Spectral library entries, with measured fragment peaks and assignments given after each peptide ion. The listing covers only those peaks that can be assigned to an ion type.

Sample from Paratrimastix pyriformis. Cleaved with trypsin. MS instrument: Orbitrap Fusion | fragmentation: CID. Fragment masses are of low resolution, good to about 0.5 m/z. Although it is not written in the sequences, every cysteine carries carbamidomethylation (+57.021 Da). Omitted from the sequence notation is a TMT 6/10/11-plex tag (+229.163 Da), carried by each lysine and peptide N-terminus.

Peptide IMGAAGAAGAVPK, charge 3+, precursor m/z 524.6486
386.23 2.96 (y6(2+))
401.36 2.64 (b7(2+))
436.79 6.81 (b8(2+))
465.43 14.04 (b9(2+))
473.34 64.01 (y2)
500.97 41.26 (b10(2+))
550.53 100.00 (b11(2+))
572.41 3.58 (y3)
700.46 2.07 (y5)
712.41 7.57 (b6-H2O)
713.34 4.58 (b6-H2O isotope)
Confidence: 99%

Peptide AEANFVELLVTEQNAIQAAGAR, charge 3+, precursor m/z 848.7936
303.23 24.29 (y3)
374.29 12.81 (y4)
431.49 6.91 (b6(2+))
445.25 20.48 (y5)
446.28 7.12 (y5 isotope)
495.94 15.01 (b7(2+))
573.33 30.22 (y6)
574.32 10.87 (y6 isotope)
608.81 25.05 (b9(2+))
658.60 31.47 (b10(2+))
686.36 15.73 (y7)
687.34 7.50 (y7 isotope)
700.18 15.33 (b11-H2O(2+))
709.19 14.17 (b11(2+))
757.43 10.66 (y8)
762.34 7.17 (b5)
837.39 11.07 (b13(2+))
871.49 15.94 (y9)
872.54 8.14 (y9 isotope)
894.84 14.25 (b14(2+))
930.36 100.00 (b15(2+))
986.98 43.07 (b16(2+))
990.52 11.63 (b7)
999.53 11.78 (y10)
1000.66 8.84 (y10 isotope)
1103.72 9.56 (b8)
1128.71 7.43 (y11)
1186.08 7.95 (b21(2+))
1315.88 20.06 (b10)
1316.87 18.12 (b10 isotope)
Confidence: 99%

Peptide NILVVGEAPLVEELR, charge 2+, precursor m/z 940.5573
288.32 7.21 (y2)
344.40 34.94 (b1)
417.32 7.79 (y3)
429.33 20.64 (a2)
457.33 41.11 (b2)
542.35 7.13 (a3)
570.36 75.00 (b3)
571.28 6.95 (b3 isotope)
669.40 89.06 (b4)
768.48 66.46 (b5)
825.47 24.77 (b6)
855.52 31.91 (y7)
926.46 40.38 (y8)
927.28 10.48 (y8 isotope)
931.92 23.47 (p-H2O(2+))
954.57 24.11 (b7)
1025.74 43.70 (b8)
1055.62 18.55 (y9)
1112.67 100.00 (y10)
1211.75 95.12 (y11)
1212.81 17.64 (y11 isotope)
1235.89 6.93 (b10)
1311.06 60.74 (y12)
1334.99 8.86 (b11)
1423.92 62.99 (y13)
1463.95 6.71 (b12)
1536.99 15.50 (y14)
1593.02 11.69 (b13)
Confidence: 99%

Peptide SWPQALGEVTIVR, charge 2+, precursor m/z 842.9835
289.32 3.31 (a1)
317.27 15.52 (b1)
475.22 14.49 (a2)
485.26 9.89 (b2-H2O)
488.28 2.20 (y4)
503.32 26.71 (b2)
587.39 12.27 (y5)
684.93 3.81 (y12(2+))
728.39 8.12 (b4)
771.37 2.24 (a5)
773.45 14.97 (y7)
799.44 10.80 (b5)
834.11 19.89 (p-H2O(2+))
886.58 10.06 (y8)
912.61 14.03 (b6)
957.69 8.06 (y9)
969.50 3.68 (b7)
1068.70 1.95 (y10-NH3)
1085.84 5.33 (y10)
1098.68 13.20 (b8)
1182.97 100.00 (y11)
1197.71 4.87 (b9)
1298.92 5.27 (b10)
1368.90 12.28 (y12)
1411.89 3.09 (b11)
1510.95 8.01 (b12)
Confidence: 99%